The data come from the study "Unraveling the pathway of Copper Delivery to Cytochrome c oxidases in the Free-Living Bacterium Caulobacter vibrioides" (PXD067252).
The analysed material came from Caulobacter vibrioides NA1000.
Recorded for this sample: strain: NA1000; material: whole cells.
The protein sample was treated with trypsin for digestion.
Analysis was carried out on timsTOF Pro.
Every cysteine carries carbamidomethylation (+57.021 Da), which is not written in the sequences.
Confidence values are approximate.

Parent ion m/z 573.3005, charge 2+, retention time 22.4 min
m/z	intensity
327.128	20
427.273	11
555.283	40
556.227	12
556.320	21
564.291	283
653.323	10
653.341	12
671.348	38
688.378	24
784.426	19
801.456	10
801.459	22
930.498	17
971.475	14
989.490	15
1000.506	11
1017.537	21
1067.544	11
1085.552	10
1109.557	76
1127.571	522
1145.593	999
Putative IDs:
1. QSELDELRR	confident
Modifications: none; Formula: C46H80N16O18; Theoretical neutral mass: 1144.5836 Da; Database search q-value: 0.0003; Source protein: Sec-independent protein translocase protein TatB (tatB, B8GX56); Position in protein: 57-65; Taxon: Caulobacter vibrioides; Stretches of unproven order: D5-R8
Explained peaks: [(1145.593, "precursor"), (564.291, "precursor-H2O(2+)"), (671.348, "y5-NH3"), (688.378, "y5"), (801.459, "y6"), (556.320, "y4-NH3"), (1017.537, "y8"), (327.128, "b3-H2O"), (784.426, "y6-NH3"), (930.498, "y7"), (971.475, "b8"), (556.227, "b5-NH3"), (427.273, "y3-NH3"), (1000.506, "y8-NH3")]